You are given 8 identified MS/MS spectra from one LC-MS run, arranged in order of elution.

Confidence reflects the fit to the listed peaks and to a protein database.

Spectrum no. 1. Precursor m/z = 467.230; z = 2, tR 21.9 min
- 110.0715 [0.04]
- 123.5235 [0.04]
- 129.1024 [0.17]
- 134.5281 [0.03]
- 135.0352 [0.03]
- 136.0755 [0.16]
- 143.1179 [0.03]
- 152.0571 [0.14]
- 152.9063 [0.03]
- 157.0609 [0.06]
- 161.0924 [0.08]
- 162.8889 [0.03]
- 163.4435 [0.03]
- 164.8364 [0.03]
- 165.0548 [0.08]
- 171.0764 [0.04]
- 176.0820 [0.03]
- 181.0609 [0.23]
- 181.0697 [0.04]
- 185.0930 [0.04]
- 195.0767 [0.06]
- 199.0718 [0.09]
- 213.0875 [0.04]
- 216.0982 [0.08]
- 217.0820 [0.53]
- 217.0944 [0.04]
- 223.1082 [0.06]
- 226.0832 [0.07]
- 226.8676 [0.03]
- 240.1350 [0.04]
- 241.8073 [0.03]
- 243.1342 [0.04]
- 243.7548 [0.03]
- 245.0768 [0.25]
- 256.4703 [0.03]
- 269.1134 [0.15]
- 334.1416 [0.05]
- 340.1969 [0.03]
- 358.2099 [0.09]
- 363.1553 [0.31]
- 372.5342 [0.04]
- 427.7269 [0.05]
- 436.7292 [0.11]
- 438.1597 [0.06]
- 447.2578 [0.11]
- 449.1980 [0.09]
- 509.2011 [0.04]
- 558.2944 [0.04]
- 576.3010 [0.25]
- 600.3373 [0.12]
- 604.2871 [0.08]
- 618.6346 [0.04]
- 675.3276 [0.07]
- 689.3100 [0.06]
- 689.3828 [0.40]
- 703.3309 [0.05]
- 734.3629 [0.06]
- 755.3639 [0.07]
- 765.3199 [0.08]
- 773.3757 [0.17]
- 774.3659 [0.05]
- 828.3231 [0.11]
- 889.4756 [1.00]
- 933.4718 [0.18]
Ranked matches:
#1 DELEKSAAA (confident, 98%)
Modified residues: none | Backbone bonds with an ion: 4 of 8 | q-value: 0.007 | Stretches of unproven order: D1-E2, K5-A7
Fragment matches: 161.0924 is y2, 447.2578 is y5, 576.3010 is y6, 689.3828 is y7, 245.0768 is b2, 773.3757 is b7, 558.2944 is y6-H2O, 755.3639 is b7-H2O, 217.0820 is a2, 358.2099 is internal KSAA

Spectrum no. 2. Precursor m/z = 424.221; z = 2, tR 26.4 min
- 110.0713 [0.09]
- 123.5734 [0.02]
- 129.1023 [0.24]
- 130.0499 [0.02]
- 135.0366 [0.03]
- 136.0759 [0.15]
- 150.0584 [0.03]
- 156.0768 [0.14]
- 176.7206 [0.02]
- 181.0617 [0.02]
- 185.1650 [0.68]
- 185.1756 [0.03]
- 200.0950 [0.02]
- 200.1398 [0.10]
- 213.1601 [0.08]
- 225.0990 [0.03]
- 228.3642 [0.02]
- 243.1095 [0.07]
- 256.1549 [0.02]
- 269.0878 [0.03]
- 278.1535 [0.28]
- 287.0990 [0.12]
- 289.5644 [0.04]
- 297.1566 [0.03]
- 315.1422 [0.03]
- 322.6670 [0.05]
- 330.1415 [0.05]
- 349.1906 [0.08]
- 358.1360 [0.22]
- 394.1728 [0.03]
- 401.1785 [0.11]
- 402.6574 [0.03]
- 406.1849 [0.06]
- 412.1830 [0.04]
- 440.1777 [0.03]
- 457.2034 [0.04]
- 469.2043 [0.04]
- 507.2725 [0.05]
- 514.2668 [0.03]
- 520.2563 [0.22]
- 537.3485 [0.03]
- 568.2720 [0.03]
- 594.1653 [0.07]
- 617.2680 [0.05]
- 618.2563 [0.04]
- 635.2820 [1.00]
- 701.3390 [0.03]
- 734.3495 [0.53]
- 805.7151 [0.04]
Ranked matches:
#1 IVDGNAKM (confident, 99%)
Modified residues: none | Backbone bonds with an ion: 6 of 7 | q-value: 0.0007 | Stretches of unproven order: G4-N5
Fragment matches: 150.0584 is y1, 278.1535 is y2, 349.1906 is y3, 520.2563 is y5, 635.2820 is y6, 734.3495 is y7, 213.1601 is b2, 617.2680 is y6-H2O, 618.2563 is y6-NH3, 185.1650 is a2, 200.1398 is internal AK, 243.1095 is internal GNA, 287.0990 is internal DGN, 358.1360 is internal DGNA

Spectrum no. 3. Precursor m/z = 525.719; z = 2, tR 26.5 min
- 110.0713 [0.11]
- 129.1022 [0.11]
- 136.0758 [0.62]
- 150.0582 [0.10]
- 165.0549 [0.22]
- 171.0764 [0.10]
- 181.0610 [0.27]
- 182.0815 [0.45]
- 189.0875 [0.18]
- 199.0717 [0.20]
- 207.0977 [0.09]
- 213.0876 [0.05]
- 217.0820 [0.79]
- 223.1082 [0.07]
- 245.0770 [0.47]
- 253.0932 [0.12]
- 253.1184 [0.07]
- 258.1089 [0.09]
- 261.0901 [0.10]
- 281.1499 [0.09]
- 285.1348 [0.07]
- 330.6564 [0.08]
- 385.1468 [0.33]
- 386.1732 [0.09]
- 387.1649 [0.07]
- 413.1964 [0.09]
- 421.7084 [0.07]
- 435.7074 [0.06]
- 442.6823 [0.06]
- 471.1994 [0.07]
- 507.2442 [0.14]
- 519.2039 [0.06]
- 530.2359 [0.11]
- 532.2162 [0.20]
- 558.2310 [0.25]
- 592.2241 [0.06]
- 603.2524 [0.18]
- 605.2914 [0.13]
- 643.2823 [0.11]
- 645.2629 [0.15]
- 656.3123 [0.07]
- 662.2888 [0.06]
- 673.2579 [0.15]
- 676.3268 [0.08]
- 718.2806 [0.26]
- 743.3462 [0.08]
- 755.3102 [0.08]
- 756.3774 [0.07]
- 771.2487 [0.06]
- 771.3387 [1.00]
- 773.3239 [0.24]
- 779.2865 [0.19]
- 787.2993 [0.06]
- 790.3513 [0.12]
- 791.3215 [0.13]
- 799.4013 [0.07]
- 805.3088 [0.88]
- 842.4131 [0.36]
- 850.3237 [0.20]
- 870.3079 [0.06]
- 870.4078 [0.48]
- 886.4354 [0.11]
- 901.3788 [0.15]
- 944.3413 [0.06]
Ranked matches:
#1 AADHYSQQM (confident, 98%)
Modified residues: none | Backbone bonds with an ion: 5 of 8 | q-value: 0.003 | Stretches of unproven order: A1-D3, H4-Y5
Fragment matches: 150.0582 is y1, 258.1089 is b3, 558.2310 is b5, 645.2629 is b6, 773.3239 is b7, 387.1649 is b7++, 901.3788 is b8, 261.0901 is y2-NH3, 755.3102 is b7-H2O, 442.6823 is b8-NH3++, 530.2359 is a5, 110.0713 is H immonium, 136.0758 is Y immonium

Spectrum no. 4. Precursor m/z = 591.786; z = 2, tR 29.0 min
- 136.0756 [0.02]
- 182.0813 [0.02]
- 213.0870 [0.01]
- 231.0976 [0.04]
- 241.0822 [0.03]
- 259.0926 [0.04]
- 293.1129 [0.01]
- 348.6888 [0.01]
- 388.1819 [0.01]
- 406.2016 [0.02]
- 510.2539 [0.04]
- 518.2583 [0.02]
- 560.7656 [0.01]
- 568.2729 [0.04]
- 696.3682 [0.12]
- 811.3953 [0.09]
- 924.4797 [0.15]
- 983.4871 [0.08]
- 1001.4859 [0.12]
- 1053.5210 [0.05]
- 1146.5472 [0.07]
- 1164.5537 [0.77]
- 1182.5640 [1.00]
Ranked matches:
#1 EELDKRTEY (confident, 99%)
Modified residues: none | Backbone bonds with an ion: 6 of 8 | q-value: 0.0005 | Stretches of unproven order: R6-E8
Fragment matches: 182.0813 is y1, 568.2729 is y4, 696.3682 is y5, 348.6888 is y5++, 811.3953 is y6, 406.2016 is y6++, 924.4797 is y7, 1053.5210 is y8, 259.0926 is b2, 1001.4859 is b8, 293.1129 is y2-H2O, 518.2583 is y8-H2O++, 241.0822 is b2-H2O, 983.4871 is b8-H2O, 231.0976 is a2, 1182.5640 is p, 136.0756 is Y immonium

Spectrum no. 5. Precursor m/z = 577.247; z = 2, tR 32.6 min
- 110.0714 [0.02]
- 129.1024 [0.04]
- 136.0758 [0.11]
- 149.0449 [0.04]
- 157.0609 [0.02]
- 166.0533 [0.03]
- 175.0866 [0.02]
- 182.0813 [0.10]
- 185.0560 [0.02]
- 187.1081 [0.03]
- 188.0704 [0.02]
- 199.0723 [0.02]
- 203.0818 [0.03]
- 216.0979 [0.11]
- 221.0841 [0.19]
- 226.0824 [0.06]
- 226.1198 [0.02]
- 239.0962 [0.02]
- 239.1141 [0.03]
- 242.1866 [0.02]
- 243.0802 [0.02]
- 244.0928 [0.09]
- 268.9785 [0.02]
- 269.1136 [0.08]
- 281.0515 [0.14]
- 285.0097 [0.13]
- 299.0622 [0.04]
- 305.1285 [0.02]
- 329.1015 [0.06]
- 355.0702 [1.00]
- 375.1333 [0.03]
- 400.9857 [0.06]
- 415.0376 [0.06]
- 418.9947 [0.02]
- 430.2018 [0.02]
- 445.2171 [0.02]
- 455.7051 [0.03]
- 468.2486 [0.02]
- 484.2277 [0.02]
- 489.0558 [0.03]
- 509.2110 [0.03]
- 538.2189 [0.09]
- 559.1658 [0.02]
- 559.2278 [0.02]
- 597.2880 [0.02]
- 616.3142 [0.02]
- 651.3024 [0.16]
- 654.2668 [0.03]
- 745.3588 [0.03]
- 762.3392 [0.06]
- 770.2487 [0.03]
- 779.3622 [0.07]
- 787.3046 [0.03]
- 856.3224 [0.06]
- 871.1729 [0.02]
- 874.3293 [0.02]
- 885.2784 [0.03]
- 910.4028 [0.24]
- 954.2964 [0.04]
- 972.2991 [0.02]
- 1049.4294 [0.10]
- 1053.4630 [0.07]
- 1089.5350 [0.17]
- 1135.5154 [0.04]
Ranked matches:
#1 NEMQLKDEM[Oxidation] (confident, 99%)
Modified residues: oxidation on M9 | Backbone bonds with an ion: 6 of 8 | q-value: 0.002 | Stretches of unproven order: N1-E2, K6-D7
Fragment matches: 166.0533 is y1, 538.2189 is y4, 651.3024 is y5, 779.3622 is y6, 910.4028 is y7, 455.7051 is y7++, 244.0928 is b2, 375.1333 is b3, 430.2018 is b7++, 762.3392 is y6-NH3, 226.0824 is b2-H2O, 216.0979 is a2

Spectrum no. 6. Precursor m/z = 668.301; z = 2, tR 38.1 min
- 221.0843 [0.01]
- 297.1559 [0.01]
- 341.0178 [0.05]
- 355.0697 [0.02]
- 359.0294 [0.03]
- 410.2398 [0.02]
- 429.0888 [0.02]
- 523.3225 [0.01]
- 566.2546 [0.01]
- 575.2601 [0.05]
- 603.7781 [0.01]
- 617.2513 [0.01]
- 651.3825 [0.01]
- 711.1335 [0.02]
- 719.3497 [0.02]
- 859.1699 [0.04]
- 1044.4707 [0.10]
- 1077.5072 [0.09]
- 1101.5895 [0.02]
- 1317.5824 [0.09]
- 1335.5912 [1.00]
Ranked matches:
#1 EESRDGRVDSW (fairly confident, 90%)
Modified residues: none | Backbone bonds with an ion: 5 of 10 | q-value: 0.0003 | Stretches of unproven order: S3-D5, G6-D9
Fragment matches: 719.3497 is y6, 1077.5072 is y9, 603.7781 is y10++, 617.2513 is b5, 1044.4707 is b9, 566.2546 is b10++, 1335.5912 is p

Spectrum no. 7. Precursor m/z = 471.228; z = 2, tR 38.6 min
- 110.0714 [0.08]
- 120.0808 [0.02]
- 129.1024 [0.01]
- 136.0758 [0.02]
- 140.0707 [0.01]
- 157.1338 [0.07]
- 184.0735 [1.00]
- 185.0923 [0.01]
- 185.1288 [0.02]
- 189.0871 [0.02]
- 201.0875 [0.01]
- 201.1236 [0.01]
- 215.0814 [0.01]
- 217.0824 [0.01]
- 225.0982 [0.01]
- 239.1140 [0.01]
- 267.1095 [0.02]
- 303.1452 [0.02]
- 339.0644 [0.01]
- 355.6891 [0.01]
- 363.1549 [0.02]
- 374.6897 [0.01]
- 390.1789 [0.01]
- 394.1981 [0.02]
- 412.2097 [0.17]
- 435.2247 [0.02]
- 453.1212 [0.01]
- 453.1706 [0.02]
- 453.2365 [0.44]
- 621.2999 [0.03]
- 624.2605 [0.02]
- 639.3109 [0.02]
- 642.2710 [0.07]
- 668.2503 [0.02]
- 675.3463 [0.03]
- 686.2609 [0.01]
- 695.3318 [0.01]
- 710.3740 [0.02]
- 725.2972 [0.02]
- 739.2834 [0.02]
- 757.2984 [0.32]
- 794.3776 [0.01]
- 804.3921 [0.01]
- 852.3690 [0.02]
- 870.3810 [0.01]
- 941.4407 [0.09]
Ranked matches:
#1 HESVVSHF (fairly confident, 90%)
Modified residues: none | Backbone bonds with an ion: 4 of 7 | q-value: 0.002 | Stretches of unproven order: S3-V5, H7-F8
Fragment matches: 303.1452 is y2, 390.1789 is y3, 675.3463 is y6, 804.3921 is y7, 267.1095 is b2, 639.3109 is b6, 621.2999 is b6-H2O, 239.1140 is a2, 110.0714 is H immonium, 120.0808 is F immonium

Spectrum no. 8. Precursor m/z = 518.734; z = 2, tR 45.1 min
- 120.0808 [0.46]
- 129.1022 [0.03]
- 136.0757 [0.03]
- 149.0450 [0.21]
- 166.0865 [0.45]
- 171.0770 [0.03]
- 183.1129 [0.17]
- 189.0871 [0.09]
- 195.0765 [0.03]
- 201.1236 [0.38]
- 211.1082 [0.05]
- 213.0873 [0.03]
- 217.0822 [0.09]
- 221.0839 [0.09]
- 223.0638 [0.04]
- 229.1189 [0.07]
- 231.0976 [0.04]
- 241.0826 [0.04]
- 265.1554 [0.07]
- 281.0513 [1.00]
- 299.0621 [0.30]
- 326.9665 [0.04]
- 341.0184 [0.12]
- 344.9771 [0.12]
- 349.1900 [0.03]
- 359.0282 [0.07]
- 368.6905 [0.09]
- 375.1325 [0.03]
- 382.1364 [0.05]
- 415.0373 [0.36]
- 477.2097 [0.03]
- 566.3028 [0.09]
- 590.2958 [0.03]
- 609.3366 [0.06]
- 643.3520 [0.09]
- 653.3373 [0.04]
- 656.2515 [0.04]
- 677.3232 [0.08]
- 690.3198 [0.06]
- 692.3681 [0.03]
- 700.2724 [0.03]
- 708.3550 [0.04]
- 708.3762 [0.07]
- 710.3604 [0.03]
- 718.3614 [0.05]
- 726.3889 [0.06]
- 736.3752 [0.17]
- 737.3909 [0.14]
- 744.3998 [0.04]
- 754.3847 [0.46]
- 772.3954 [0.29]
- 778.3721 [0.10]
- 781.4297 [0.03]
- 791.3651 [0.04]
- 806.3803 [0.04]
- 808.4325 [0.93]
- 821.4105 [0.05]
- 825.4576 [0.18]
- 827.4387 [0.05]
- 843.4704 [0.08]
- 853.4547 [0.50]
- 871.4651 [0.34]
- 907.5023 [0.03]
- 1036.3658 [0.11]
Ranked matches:
#1 EETSLHSSF (fairly confident, 90%)
Modified residues: none | Backbone bonds with an ion: 5 of 8 | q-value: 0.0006 | Stretches of unproven order: H6-S8
Fragment matches: 166.0865 is y1, 477.2097 is y4, 590.2958 is y5, 677.3232 is y6, 778.3721 is y7, 241.0826 is b2-H2O, 231.0976 is a2, 120.0808 is F immonium
Probable co-eluting peptide: EVAQRSTVF/2 at m/z 518.78, with 229.1189 is b2, 265.1554 is y2, 609.3366 is y5, 737.3909 is y6, 772.3954 is b7, 808.4325 is y7, 871.4651 is b8, 907.5023 is y8

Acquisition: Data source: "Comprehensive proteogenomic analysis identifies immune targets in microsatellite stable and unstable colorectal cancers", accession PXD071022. The biological material was derived from Homo sapiens. Experimental condition: material: primary tumor tissue (large intestine); clinical group: colorectal adenocarcinoma; extract: HLA class I peptides (W6/32 immunoprecipitation). The peptides were analyzed without enzymatic digestion. Instrument | Orbitrap Ascend.